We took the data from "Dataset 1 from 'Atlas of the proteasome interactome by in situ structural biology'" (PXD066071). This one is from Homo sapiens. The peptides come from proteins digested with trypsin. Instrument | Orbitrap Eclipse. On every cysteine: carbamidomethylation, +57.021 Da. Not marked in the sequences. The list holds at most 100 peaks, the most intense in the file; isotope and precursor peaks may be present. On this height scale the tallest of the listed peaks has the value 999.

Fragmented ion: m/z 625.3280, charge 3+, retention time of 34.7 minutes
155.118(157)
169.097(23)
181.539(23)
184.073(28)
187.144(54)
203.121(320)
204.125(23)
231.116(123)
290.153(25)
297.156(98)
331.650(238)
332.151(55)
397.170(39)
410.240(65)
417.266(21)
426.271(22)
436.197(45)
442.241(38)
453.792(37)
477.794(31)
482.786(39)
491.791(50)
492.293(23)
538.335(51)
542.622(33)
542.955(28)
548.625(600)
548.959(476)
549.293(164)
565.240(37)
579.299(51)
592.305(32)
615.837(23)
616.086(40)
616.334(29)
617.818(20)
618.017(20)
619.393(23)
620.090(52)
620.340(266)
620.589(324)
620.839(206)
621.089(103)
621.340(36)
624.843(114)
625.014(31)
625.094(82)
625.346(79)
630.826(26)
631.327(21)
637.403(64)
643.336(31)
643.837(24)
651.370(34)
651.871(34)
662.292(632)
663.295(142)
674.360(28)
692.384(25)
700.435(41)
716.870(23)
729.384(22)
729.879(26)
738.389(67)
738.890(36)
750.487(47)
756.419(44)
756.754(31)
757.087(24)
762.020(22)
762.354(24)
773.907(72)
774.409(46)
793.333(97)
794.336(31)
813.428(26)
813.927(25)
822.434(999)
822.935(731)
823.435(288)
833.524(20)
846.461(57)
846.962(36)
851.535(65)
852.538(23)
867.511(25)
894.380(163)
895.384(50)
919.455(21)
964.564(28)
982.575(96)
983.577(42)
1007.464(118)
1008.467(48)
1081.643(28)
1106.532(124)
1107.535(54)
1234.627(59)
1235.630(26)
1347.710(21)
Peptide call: VMPAQLKVLTMPETCR, 0.99
Mods: only the fixed ones
Molecular formula: C80H140N22O23S3
Mass error: -0.1 ppm
Bond coverage: 13 of 15
Neutral mass: 1872.962 Da
Residues whose order the peaks leave open: T14-R16
Peak assignments: y3 436.197 | y4 565.240 | y5 662.292 | y5++ 331.650 | y6 793.333 | y6++ 397.170 | y7 894.380 | y8 1007.464 | y9 1106.532 | y10 1234.627 | y10++ 617.818 | y11 1347.710 | y11++ 674.360 | y12++ 738.389 | y13++ 773.907 | y14++ 822.434 | y14+++ 548.625 | y15+++ 592.305 | b2 231.116 | b8 867.511 | b10 1081.643 | y12-H2O++ 729.384 | y12-NH3++ 729.879 | y14-H2O++ 813.428 | a2 203.121 | int(PA) 169.097 | int(PAQ) 297.156 | int(PAQL) 410.240 | int(PAQLK) 538.335 | int(PAQLKV) 637.403 | a2 isotope 204.125 | y5++ isotope 332.151 | y14+++ isotope 548.959 | y14+++ 2nd isotope 549.293 | y5 isotope 663.295 | y12++ isotope 738.890 | y13++ isotope 774.409 | y6 isotope 794.336 | y14-H2O++ isotope 813.927 | y14++ isotope 822.935 | y14++ 2nd isotope 823.435 | y7 isotope 895.384 | y8 isotope 1008.467 | y9 isotope 1107.535 | y10 isotope 1235.630